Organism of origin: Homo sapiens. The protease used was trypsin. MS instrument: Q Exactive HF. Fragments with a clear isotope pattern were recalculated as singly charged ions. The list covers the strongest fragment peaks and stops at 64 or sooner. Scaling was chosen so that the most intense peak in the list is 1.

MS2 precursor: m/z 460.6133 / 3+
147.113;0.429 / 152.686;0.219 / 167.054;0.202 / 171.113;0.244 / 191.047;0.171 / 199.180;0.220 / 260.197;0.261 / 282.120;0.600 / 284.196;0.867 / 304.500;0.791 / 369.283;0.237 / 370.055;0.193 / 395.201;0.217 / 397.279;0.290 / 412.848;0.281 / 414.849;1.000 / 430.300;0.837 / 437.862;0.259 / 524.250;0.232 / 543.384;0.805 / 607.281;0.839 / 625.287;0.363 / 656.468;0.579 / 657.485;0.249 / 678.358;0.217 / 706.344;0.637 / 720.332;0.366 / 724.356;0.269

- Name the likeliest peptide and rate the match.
  SGHLETVILGLLK
Estimated probability: 0.99
Next best: none

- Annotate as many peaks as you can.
  147.113 [y1] | 260.197 [y2] | 430.300 [y4] | 543.384 [y5] | 656.468 [y6] | 282.120 [b3] | 395.201 [b4] | 524.250 [b5] | 625.287 [b6] | 724.356 [b7] | 607.281 [b6-H2O] | 706.344 [b7-H2O] | 171.113 [int. LG] | 284.196 [int. ILG] | 397.279 [int. ILGL]